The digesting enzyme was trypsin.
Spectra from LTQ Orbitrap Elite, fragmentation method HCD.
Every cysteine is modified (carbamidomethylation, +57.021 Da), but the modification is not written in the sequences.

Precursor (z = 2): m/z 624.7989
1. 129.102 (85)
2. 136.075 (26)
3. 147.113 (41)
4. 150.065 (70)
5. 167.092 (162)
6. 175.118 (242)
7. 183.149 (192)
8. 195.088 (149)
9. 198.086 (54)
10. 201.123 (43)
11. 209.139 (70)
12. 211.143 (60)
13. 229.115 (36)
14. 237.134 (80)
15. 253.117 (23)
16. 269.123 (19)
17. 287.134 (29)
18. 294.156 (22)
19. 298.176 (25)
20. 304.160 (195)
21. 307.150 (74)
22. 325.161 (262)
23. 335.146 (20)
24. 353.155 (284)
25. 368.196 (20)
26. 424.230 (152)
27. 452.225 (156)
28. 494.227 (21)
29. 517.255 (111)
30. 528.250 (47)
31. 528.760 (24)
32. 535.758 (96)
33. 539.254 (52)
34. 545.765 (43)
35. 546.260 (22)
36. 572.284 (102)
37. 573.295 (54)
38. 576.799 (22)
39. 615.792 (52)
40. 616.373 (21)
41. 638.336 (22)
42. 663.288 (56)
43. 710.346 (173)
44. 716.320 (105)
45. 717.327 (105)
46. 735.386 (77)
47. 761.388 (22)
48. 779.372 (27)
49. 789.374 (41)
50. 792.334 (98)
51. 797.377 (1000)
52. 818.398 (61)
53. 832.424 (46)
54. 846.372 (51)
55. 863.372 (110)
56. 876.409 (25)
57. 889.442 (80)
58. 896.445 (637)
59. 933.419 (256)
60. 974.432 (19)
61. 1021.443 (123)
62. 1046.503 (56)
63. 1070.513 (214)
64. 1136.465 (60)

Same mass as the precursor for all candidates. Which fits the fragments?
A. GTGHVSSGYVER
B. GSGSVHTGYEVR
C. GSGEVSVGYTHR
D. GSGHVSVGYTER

GTGHVSSGYVER, labeled A.

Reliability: 0.99
Peak annotations: 797.377 (y7), 896.445 (y8), 353.155 (b4), 325.161 (a4), 175.118 (y1), 304.160 (y2), 710.346 (y6), 167.092 (int. GH-CO), 452.225 (b5), 424.230 (a5), 195.088 (int. GH), 517.255 (y9++), 237.134 (int. HV), 209.139 (int. HV-CO), 198.086 (b3-H2O), 539.254 (b6), 615.792 (prec-H2O++), 846.372 (b9), 201.123 (int. VE-CO), 545.765 (y10++), 229.115 (int. VE), 287.134 (y2-NH3), 779.372 (y7-H2O), 136.075 (immonium Y), 294.156 (int. GHV), 335.146 (b4-H2O)